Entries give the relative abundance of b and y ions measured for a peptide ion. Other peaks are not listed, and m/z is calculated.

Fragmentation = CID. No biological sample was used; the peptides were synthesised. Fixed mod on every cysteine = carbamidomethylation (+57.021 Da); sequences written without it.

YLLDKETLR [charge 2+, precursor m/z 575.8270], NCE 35
[175.119,3] (y1+),[277.155,36] (b2+),[288.203,3] (y2+),[317.184,1] (b5++),[323.698,10] (y5++),[381.211,6] (y6++),[381.705,3] (b6++),[389.251,19] (y3+),[390.239,7] (b3+),[437.753,100] (y7++)
[488.771,3] (b8++),[494.295,45] (y8++),[505.266,19] (b4+),[518.293,38] (y4+),[633.361,5] (b5+),[646.388,54] (y5+),[761.415,61] (y6+),[762.403,25] (b6+),[863.451,2] (b7+),[874.499,85] (y7+)
[976.535,5] (b8+),[987.583,2] (y8+)

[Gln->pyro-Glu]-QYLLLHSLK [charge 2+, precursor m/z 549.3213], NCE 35
[242.648,1] (y4++),[260.197,3] (y2+),[347.229,25] (y3+),[355.732,9] (y6++),[388.187,59] (b3+),[412.274,16] (y7++),[484.288,73] (y4+),[501.271,39] (b4+),[597.372,100] (y5+),[614.355,7] (b5+)
[710.456,38] (y6+),[751.414,17] (b6+),[823.540,3] (y7+),[838.446,7] (b7+),[951.530,8] (b8+)

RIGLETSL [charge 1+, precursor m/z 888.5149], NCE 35
[270.192,3] (b2+),[327.214,2] (b3+),[440.298,13] (b4+),[562.308,1] (y5+),[569.341,100] (b5+),[619.330,2] (y6+),[670.388,17] (b6+),[732.414,4] (y7+),[757.420,47] (b7+)

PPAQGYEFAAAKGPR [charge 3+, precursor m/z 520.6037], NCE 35
[175.119,7] (y1+),[195.113,2] (b2+),[229.148,5] (y4++),[264.666,9] (y5++),[266.150,3] (b3+),[272.172,6] (y2+),[300.185,24] (y6++),[329.193,80] (y3+),[335.703,15] (y7++),[394.208,7] (b4+)
[409.238,28] (y8++),[451.230,6] (b5+),[457.288,56] (y4+),[473.759,5] (y9++),[528.325,47] (y5+),[555.291,5] (y10++),[583.801,26] (y11++),[599.362,64] (y6+),[614.293,9] (b6+),[616.309,2] (b12++)
[644.820,3] (b13++),[647.831,22] (y12++),[670.399,28] (y7+),[683.349,40] (y13++),[693.346,1] (b14++),[731.875,100] (y14++),[743.336,62] (b7+),[817.468,11] (y8+),[890.404,40] (b8+),[946.510,3] (y9+)
[961.441,20] (b9+),[1032.479,12] (b10+),[1103.516,16] (b11+),[1166.595,1] (y11+)

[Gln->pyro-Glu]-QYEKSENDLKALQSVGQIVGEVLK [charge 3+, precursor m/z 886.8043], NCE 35
[260.197,1] (y2+),[359.265,8] (y3+),[379.245,2] (y7++),[404.145,1] (b3+),[471.785,2] (y9++),[488.308,3] (y4+),[489.196,3] (b8++),[521.319,2] (y10++),[532.240,4] (b4+),[545.329,20] (y5+)
[609.786,3] (b10++),[619.272,9] (b5+),[628.864,4] (y12++),[644.398,27] (y6+),[645.304,17] (b11++),[685.406,5] (y13++),[701.846,9] (b12++),[748.315,10] (b6+),[757.482,28] (y7+),[765.875,9] (b13++)
[784.972,8] (y15++),[809.391,5] (b14++),[841.514,38] (y16++),[858.926,17] (b15++),[862.358,10] (b7+),[899.028,4] (y17++),[942.562,100] (y9+),[951.466,7] (b17++),[956.049,15] (y18++),[977.385,34] (b8+)
[1008.008,12] (b18++),[1020.570,11] (y19++),[1041.630,29] (y10+),[1057.542,7] (b19++),[1064.086,21] (y20++),[1086.053,2] (b20++),[1090.469,21] (b9+),[1128.662,51] (y11+),[1150.574,13] (b21++),[1200.108,8] (b22++)
[1218.564,19] (b10+),[1256.721,28] (y12+),[1274.187,2] (y23++),[1289.601,3] (b11+),[1369.805,10] (y13+),[1402.685,6] (b12+),[1440.842,10] (y14+),[1530.743,3] (b13+)

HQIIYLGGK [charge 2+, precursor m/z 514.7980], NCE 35
[204.134,4] (y2+),[261.156,10] (y3+),[266.125,25] (b2+),[374.240,7] (y4+),[379.209,8] (b3+),[384.724,2] (b6++),[413.235,3] (b7++),[441.745,2] (b8++),[446.269,4] (y8++),[492.293,11] (b4+)
[537.303,14] (y5+),[650.387,27] (y6+),[655.356,7] (b5+),[763.471,100] (y7+),[768.440,12] (b6+),[825.462,6] (b7+),[882.483,7] (b8+),[891.530,60] (y8+)

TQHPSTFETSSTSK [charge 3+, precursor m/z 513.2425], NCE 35
[230.114,8] (b2+),[234.145,5] (y2+),[305.656,21] (y6++),[326.656,5] (b6++),[335.193,10] (y3+),[367.172,26] (b3+),[370.177,13] (y7++),[400.190,59] (b7++),[422.225,23] (y4+),[443.711,26] (y8++)
[464.225,87] (b4+),[494.235,23] (y9++),[509.257,10] (y5+),[537.751,3] (y10++),[551.257,8] (b5+),[558.751,13] (b10++),[586.278,26] (y11++),[602.267,5] (b11++),[610.304,100] (y6+),[652.305,28] (b6+)
[652.791,10] (b12++),[654.807,15] (y12++),[696.307,5] (b13++),[739.347,56] (y7+),[799.373,23] (b7+),[886.415,8] (y8+),[928.416,10] (b8+)

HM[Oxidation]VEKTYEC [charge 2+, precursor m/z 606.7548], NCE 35
[179.048,25] (y1+),[285.102,54] (b2+),[308.091,20] (y2+),[471.154,32] (y3+),[513.213,45] (b4+),[517.734,64] (b8++),[538.225,16] (y8++),[572.202,52] (y4+),[641.308,27] (b5+),[700.297,10] (y5+)
[742.355,12] (b6+),[829.340,56] (y6+),[905.419,22] (b7+),[928.408,100] (y7+),[1034.461,43] (b8+),[1075.443,32] (y8+)

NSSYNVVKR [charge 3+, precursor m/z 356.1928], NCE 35
[175.119,1] (y1+),[202.082,13] (b2+),[303.214,1] (y2+),[308.200,3] (y5++),[389.732,26] (y6++),[402.282,1] (y3+),[433.248,100] (y7++),[476.764,34] (y8++)

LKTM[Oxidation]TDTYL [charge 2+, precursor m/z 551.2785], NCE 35
[242.186,14] (b2+),[295.165,24] (y2+),[296.162,3] (b5++),[343.234,1] (b3+),[396.213,6] (y3+),[404.199,1] (b7++),[485.731,33] (b8++),[490.269,11] (b4+),[494.736,2] (y8++),[511.240,8] (y4+)
[591.317,10] (b5+),[612.288,9] (y5+),[706.344,16] (b6+),[759.323,2] (y6+),[807.392,43] (b7+),[860.371,35] (y7+),[970.455,100] (b8+),[988.466,4] (y8+)

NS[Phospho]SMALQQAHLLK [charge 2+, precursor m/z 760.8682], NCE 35
[260.197,6] (y2+),[369.081,2] (b3+),[373.281,9] (y3+),[475.793,1] (y8++),[500.121,5] (b4+),[510.340,16] (y4+),[511.311,6] (y9++),[571.158,2] (b5+),[574.731,2] (b10++),[576.832,2] (y10++)
[581.377,10] (y5+),[620.348,28] (y11++),[684.242,1] (b6+),[703.847,100] (y12++),[709.436,15] (y6+),[812.301,2] (b7+),[837.494,19] (y7+),[940.359,1] (b8+),[950.578,13] (y8+),[1011.397,1] (b9+)
[1021.615,17] (y9+),[1148.455,4] (b10+),[1152.656,5] (y10+),[1261.540,6] (b11+),[1374.624,8] (b12+)